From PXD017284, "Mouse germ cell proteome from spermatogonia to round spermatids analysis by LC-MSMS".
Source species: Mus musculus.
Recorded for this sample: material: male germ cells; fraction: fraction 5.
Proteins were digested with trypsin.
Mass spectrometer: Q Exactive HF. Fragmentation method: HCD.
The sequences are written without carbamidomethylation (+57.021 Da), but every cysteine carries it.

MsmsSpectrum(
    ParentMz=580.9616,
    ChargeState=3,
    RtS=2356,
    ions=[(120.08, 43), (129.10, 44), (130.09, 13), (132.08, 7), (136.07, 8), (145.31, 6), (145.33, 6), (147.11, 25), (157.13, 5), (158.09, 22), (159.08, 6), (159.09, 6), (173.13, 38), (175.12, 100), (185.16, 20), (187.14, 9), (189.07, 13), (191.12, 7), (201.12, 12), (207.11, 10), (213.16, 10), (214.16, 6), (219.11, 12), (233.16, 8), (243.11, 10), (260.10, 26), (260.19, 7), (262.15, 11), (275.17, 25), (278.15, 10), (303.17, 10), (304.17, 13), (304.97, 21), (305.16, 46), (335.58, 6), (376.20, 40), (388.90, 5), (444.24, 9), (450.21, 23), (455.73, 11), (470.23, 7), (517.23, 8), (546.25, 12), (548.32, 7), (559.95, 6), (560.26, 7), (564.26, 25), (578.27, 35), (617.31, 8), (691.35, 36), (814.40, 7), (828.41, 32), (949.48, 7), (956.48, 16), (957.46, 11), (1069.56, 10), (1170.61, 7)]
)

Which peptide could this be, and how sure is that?
ISNQQTLQHLQGMSR, probability 99%

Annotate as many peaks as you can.
158.09: y1-NH3; 173.13: a2; 175.12: y1; 201.12: b2; 262.15: y2; 450.21: y4; 470.23: y8-NH3++; 560.26: y5-H2O; 578.27: y5; 691.35: y6; 814.40: y14++; 828.41: y7; 956.48: y8; 1069.56: y9; 1170.61: y10

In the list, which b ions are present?
b2.

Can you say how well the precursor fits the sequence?
m/z calculated: 580.9652. Resulting error: -6.2 ppm.

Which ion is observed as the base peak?
It is y1 at m/z 175.12: the last residue (R), charge 1+.